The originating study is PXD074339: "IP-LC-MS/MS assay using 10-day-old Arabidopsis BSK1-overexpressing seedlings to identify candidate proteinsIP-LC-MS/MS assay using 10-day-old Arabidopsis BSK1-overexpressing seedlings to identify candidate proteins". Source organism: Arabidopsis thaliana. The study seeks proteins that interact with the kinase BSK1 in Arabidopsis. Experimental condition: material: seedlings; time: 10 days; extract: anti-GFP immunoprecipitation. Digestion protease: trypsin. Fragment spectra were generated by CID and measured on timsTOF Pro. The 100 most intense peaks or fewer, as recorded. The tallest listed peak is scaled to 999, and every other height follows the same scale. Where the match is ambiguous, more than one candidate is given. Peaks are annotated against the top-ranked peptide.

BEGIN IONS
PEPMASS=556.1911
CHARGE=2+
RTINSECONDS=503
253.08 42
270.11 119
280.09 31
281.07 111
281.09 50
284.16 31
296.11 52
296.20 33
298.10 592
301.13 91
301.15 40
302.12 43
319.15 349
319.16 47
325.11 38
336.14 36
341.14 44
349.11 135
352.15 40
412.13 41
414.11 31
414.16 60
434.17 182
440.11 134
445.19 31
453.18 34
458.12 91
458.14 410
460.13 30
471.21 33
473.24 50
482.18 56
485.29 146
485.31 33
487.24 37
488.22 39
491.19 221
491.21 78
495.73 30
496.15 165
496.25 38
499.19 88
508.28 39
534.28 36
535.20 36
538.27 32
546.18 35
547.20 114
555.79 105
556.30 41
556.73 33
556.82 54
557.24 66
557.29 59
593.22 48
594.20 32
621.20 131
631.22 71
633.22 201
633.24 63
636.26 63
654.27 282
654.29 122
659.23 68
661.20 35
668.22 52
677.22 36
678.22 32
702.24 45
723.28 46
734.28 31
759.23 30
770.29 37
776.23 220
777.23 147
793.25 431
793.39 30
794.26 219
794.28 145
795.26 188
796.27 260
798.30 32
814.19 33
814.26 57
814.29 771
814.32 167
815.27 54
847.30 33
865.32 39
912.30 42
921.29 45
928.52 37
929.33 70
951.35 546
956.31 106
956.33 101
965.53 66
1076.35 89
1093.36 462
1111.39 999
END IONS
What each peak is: y2 +YH 319.15, y3 +D 434.17, y4 +G 491.19, y5 +Y 654.27, y6 +C[+57.0215] 814.29, y7 +H 951.35, b2 +C[+57.0215]H 298.10, b3 +C[+57.0215] 458.12, b4 +Y 621.20, b5 +G 678.22, b6 +D 793.25, b7 +Y 956.31, y2-H2O 301.13, y5-H2O 636.26, y6-H2O 796.27, b2-H2O 280.09, b3-H2O 440.11, a2 270.11, parent-H2O++ 547.20, parent 1111.39, internal-YGDY 499.19, b6 isotope 794.26, b6 2nd isotope 795.26
Best candidate: C[+57.0215]HC[+57.0215]YGDYH
Certainty: 99%
Modifications: carbamidomethylation on C1 and carbamidomethylation on C3
Formula: C46H58N14O15S2
Theoretical neutral mass: 1110.3647 Da
Precursor error: +2.6 ppm
Matched intensity: 53%
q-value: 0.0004
Order not fixed by the main ion series: none